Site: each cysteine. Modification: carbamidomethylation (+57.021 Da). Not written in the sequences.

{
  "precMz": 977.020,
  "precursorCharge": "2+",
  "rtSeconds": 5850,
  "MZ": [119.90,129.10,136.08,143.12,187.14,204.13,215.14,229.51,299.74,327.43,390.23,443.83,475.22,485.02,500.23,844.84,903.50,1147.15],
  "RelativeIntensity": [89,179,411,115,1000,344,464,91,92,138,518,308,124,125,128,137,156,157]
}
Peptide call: TILDYLMEAGLETISVGK [0.60]
Neutral mass: 1952.025 Da
Fragment matches: y1-H2O (129.10), immonium Y (136.08), a2 (187.14), y2 (204.13), b2 (215.14), y4 (390.23), y9 (903.50)

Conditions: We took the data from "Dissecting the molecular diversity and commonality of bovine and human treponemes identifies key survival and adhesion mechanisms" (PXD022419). Recorded for this sample: material: cell pellet. Digested with trypsin. Measured on Q Exactive.